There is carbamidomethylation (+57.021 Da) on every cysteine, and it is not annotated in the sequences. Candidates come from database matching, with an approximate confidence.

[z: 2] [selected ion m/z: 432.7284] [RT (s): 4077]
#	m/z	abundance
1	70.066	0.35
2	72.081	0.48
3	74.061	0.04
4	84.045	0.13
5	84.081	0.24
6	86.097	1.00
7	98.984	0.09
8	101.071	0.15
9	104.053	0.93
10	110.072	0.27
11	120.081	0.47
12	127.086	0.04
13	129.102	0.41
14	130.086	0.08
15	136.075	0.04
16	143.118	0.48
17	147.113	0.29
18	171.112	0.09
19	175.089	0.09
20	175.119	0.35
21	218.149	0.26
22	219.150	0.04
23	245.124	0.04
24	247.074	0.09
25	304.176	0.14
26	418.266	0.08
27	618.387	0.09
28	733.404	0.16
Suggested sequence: MDTVSLAK
Match probability: 99%
PTMs: none
Theoretical neutral mass: 863.4423 Da
Error: -0.0 ppm
Source protein: 6,7-dihydropteridine reductase (nfnB, Q88K59)
Position in protein: 1-8
Order not shown by the fragments: T3-V4, S5-L6
Labelled peaks:
86.097 immonium L/I
104.053 immonium M
72.081 immonium V
129.102 y1-H2O
147.113 y1
218.149 y2
84.081 immonium K-NH3
733.404 y7
247.074 b2
618.387 y6
130.086 y1-NH3
418.266 y4
74.061 immonium T

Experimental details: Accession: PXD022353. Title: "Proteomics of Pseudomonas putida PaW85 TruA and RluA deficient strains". Biological source: Pseudomonas putida KT2440. The sample: strain: PaW85 (KT2440 isogenic); material: whole cells; genotype: rluA deletion; medium: M9 glucose + casamino acids; time: mid-log phase. Proteolytic enzyme: trypsin. Spectrometer: LTQ Orbitrap XL.